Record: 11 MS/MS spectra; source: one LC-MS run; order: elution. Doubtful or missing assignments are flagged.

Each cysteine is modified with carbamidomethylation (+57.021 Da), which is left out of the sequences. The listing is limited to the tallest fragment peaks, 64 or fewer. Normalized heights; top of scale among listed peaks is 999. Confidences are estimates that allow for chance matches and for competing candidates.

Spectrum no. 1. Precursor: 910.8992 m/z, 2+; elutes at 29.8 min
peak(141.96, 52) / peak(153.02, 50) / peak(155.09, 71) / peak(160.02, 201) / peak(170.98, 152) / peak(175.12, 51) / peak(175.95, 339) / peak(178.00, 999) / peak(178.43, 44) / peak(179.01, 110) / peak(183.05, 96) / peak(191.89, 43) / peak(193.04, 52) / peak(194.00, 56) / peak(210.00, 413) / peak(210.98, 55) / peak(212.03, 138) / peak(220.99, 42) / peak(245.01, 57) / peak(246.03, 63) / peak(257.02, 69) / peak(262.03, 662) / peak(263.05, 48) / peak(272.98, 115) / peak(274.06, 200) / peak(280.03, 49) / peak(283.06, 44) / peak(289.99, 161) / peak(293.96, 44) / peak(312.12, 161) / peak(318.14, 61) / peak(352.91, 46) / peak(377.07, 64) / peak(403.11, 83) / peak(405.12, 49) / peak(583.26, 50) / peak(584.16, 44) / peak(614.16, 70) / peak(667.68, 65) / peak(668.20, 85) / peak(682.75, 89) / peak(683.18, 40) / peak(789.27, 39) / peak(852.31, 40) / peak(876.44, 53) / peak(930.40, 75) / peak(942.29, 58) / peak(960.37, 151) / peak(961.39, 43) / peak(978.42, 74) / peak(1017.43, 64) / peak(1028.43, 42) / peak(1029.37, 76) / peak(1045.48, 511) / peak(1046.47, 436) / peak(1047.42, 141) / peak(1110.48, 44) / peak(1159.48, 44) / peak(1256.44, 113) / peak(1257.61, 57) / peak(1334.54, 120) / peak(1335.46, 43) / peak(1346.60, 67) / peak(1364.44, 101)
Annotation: none made
Possible sequences: none found

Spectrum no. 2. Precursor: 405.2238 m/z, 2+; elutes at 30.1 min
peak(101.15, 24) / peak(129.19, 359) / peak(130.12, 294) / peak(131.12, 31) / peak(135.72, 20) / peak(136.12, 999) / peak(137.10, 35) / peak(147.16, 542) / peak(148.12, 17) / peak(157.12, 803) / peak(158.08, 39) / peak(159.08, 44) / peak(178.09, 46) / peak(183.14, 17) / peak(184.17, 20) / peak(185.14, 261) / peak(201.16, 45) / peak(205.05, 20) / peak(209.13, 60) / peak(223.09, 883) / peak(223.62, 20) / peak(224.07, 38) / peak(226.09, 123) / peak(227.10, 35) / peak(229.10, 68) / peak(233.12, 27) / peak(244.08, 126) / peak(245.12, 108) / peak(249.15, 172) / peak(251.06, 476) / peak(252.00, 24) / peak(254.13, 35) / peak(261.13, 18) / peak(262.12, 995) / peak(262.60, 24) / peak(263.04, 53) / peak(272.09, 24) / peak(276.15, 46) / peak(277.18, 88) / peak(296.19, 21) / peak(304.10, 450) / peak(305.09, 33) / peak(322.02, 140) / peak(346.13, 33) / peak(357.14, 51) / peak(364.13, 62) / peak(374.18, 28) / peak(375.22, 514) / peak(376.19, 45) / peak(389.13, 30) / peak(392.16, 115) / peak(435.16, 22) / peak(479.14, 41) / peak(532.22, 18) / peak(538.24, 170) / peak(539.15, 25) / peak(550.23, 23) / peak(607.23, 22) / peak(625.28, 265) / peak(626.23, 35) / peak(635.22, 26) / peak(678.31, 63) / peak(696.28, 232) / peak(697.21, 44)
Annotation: {"imm. Y": 136.12, "y(1)": 147.16, "a(2)": 157.12, "b(2)": 185.14, "a(3) or y(2)-18": 244.08, "b(3)-18": 254.13, "y(2)": 262.12, "b(3)": 272.09, "y(3)": 375.22, "y(3) isotope": 376.19, "b(4)": 435.16, "y(4)": 538.24, "y(4) isotope": 539.15, "y(5)-18": 607.23, "y(5)": 625.28, "y(5) isotope": 626.23, "y(6)-18": 678.31, "y(6)": 696.28, "y(6) isotope": 697.21}
Possible sequences:
- LASYLDK - high, 95%
Molecular formula: C37H60N8O12
Calculated mass: 808.4331 Da
Intensity explained: 55%

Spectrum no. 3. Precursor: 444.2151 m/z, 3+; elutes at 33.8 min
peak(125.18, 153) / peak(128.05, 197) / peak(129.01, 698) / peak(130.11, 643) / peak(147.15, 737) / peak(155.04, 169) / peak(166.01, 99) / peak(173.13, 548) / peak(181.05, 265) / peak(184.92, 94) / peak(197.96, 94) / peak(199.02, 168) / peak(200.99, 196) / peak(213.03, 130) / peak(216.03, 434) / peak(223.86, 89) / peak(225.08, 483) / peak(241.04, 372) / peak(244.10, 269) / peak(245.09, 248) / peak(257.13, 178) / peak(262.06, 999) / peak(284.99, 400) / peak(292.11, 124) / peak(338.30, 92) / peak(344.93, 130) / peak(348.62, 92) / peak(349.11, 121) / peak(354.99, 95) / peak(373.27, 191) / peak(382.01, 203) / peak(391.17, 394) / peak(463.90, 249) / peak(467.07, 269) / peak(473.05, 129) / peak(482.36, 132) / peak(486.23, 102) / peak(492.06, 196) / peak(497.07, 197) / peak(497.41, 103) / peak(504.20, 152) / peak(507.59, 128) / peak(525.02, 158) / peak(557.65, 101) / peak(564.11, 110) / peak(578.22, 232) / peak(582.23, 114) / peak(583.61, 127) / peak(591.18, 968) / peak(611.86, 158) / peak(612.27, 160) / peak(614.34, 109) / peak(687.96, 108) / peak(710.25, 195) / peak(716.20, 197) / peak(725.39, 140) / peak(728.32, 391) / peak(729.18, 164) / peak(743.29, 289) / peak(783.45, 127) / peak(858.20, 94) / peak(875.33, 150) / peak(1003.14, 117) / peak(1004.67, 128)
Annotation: none made
Possible sequences: no peptide assigned

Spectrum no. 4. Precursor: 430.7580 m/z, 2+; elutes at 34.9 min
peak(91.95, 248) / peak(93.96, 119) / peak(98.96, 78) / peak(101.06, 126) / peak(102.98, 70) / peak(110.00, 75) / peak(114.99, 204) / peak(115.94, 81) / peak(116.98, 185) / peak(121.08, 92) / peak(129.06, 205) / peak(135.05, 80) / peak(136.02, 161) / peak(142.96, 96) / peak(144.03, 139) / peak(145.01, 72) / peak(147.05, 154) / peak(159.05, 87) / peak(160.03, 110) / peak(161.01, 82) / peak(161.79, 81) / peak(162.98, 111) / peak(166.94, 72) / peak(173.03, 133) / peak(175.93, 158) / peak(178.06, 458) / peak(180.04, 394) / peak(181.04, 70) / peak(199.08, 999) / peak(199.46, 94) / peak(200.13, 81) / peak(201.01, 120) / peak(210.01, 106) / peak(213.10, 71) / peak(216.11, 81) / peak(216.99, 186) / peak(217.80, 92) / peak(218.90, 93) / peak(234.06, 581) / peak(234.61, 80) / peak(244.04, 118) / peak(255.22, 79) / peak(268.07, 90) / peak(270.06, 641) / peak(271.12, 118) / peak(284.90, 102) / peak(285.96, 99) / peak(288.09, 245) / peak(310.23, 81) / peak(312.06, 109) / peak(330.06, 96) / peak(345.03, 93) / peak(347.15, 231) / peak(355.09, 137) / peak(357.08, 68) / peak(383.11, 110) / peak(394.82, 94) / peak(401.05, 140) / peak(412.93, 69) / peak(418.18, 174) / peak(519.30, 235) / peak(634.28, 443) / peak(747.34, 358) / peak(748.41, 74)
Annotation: {"y(1)-18": 129.06, "y(1)": 147.05, "a(2)": 199.08, "y(2)-18": 216.11, "y(2)": 234.06, "y(3)": 347.15, "y(4)": 418.18, "y(5)": 519.30, "y(6)": 634.28, "y(7)": 747.34, "y(7) isotope": 748.41}
Possible sequences:
- ILDTALSK - very high, 99%
Molecular formula: C38H69N9O13
Calculated mass: 859.5015 Da
Intensity explained: 34%

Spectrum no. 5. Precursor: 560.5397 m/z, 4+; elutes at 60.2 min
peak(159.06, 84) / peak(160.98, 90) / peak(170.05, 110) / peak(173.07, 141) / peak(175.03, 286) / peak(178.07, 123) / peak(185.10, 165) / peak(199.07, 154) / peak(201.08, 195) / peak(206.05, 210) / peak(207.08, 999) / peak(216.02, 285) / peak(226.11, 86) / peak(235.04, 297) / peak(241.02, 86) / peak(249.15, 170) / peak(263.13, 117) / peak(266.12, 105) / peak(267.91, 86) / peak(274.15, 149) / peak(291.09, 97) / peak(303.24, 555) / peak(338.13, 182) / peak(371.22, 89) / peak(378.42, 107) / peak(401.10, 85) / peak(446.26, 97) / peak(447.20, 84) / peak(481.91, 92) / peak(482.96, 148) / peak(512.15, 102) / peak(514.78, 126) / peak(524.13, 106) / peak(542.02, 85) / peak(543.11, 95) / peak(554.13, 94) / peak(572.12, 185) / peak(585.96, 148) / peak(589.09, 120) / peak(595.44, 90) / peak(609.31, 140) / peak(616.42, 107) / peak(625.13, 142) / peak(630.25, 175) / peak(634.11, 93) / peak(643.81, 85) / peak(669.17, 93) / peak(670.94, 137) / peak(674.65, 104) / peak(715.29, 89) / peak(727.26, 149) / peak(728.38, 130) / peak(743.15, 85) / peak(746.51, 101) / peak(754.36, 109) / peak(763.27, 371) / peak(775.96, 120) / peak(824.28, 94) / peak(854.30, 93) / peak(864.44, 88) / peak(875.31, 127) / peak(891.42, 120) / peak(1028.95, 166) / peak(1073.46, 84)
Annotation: none made
Possible sequences: unknown

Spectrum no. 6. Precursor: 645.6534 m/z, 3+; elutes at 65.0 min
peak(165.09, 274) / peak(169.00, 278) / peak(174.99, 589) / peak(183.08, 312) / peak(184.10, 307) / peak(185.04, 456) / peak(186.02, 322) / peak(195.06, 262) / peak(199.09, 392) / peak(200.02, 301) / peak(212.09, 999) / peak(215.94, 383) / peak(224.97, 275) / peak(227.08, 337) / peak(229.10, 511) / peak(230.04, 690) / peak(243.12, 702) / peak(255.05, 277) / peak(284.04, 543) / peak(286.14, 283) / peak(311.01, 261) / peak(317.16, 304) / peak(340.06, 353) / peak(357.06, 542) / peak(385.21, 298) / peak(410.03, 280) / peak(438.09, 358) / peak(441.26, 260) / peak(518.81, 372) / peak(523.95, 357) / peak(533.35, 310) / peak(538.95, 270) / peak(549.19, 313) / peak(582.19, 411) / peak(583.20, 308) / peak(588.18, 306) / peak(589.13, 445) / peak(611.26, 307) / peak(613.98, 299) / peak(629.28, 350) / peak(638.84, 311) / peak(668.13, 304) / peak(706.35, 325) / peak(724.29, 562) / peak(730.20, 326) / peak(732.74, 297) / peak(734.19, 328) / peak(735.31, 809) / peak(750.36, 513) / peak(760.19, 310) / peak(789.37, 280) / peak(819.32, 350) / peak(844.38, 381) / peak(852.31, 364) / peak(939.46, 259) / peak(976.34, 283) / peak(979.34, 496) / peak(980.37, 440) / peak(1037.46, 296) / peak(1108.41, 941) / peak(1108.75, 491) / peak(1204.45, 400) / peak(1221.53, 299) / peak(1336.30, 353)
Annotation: {"b(3)": 230.04, "y(3)": 317.16, "b(4)-18": 340.06, "b(6)-18": 582.19, "y(5)": 588.18, "y(10)^2": 611.26, "y(11)^2": 668.13, "y(12)^2": 732.74, "y(6)": 735.31, "y(13)^2": 789.37, "y(8)": 979.34, "y(9)": 1108.41, "y(10)": 1221.53}
Possible sequences:
- AGTQIENIEEDFRDGLK - very high, 99%
Molecular formula: C82H131N23O31
Calculated mass: 1933.9381 Da
Intensity explained: 23%

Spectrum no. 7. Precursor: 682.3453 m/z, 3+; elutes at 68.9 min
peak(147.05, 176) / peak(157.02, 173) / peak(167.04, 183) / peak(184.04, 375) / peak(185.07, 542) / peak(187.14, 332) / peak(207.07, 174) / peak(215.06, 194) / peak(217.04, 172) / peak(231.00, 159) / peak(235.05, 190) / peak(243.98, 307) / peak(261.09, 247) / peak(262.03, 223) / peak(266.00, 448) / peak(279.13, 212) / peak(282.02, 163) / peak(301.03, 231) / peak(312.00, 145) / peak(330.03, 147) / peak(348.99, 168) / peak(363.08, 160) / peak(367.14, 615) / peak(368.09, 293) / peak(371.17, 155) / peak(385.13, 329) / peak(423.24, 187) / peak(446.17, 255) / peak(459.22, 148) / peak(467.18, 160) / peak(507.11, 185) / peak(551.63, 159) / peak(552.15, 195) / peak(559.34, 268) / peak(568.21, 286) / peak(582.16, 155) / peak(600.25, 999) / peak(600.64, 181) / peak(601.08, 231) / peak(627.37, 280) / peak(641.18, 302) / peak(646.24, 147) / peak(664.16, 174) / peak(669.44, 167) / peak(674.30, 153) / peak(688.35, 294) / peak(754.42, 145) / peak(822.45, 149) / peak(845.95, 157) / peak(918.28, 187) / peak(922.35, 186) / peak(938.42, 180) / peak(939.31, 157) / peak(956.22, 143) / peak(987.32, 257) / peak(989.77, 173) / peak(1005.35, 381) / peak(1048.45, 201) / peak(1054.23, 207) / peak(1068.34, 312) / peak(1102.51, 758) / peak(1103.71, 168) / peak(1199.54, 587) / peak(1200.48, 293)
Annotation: none made
Possible sequences: not identified

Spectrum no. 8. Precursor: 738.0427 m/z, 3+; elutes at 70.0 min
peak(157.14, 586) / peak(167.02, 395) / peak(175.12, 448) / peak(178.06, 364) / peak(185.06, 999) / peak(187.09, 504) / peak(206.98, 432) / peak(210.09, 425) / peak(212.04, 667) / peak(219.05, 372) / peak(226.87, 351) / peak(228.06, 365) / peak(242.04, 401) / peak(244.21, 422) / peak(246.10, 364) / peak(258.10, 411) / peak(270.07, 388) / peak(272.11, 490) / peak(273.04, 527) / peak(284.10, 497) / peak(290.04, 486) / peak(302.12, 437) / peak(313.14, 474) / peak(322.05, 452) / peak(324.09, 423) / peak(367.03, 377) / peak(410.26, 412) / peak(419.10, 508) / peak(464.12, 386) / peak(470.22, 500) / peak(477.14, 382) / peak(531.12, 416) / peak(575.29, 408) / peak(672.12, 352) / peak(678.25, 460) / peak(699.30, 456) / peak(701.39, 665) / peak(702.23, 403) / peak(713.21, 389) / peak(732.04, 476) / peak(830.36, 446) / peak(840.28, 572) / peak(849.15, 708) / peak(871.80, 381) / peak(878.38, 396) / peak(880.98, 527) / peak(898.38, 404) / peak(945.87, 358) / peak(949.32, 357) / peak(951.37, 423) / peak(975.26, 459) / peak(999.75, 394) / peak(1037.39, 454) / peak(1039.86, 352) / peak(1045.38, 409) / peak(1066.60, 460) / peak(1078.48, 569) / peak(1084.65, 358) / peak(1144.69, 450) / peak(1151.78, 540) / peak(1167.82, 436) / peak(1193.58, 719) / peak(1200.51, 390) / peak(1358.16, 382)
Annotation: none made
Possible sequences: unidentified

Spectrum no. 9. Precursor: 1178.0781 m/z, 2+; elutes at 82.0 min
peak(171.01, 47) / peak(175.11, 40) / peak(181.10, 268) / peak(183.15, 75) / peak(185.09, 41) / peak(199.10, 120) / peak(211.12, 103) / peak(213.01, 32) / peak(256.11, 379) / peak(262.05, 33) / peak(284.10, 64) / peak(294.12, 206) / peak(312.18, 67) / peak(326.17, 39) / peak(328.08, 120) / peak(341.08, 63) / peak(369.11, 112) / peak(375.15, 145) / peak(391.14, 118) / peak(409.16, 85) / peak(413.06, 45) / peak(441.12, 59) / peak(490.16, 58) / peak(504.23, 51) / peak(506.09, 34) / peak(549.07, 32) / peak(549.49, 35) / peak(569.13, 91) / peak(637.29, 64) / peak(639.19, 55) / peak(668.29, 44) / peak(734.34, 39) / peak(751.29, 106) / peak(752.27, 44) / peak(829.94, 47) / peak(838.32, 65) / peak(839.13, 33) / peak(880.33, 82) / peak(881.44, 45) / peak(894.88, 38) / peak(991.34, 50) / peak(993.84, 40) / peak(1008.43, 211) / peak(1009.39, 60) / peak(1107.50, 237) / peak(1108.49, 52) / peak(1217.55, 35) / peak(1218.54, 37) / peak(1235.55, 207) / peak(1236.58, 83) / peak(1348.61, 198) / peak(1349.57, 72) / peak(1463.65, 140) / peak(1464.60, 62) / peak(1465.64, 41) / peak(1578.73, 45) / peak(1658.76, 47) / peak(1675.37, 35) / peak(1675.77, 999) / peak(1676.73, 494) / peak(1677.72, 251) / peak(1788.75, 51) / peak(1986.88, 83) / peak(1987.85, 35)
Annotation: none made
Possible sequences: none found

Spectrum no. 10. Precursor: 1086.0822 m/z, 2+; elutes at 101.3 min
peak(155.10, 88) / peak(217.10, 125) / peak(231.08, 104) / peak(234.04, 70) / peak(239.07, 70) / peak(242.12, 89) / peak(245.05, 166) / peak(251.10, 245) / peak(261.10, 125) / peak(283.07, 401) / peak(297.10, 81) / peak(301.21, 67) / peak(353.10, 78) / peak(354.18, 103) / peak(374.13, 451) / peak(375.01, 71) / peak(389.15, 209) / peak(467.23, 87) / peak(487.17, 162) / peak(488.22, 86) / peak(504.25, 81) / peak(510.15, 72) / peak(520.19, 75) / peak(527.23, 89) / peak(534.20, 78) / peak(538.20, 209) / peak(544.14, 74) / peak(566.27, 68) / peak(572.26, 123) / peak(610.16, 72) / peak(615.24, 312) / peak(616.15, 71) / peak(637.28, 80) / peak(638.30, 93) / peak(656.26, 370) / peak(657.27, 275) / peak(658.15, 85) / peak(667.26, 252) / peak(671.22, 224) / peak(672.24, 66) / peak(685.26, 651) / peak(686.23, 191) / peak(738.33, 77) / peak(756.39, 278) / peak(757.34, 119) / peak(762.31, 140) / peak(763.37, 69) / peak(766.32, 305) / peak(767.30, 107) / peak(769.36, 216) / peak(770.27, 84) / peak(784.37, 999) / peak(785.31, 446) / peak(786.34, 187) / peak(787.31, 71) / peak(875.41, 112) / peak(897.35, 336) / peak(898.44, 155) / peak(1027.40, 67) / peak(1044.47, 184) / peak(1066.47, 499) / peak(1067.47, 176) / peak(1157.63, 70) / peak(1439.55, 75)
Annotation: none made
Possible sequences: none found

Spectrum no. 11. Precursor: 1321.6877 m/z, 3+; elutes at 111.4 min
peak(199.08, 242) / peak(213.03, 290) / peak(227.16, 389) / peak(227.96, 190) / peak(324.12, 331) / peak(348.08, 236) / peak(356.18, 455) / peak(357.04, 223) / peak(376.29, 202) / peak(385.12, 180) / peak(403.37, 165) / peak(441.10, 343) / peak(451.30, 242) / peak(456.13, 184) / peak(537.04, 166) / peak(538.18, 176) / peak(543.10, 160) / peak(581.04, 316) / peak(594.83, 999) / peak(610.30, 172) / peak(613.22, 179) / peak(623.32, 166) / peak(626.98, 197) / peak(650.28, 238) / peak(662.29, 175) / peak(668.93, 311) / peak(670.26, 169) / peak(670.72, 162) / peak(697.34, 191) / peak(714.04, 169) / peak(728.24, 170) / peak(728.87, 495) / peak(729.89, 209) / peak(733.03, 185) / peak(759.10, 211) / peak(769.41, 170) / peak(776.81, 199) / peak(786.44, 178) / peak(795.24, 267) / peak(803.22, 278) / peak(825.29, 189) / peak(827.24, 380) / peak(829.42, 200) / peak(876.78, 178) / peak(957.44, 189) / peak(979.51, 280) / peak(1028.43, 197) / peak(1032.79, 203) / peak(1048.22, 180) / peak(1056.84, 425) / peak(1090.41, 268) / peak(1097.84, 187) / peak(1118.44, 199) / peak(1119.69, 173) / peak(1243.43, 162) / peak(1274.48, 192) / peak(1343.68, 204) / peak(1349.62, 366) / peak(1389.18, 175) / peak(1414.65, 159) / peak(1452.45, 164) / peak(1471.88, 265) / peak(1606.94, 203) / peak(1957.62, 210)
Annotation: none made
Possible sequences: unidentified

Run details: Proteins were cut into peptides with trypsin. Note that fragmentation was by HCD. Expect fragment mass errors of up to 0.5 m/z.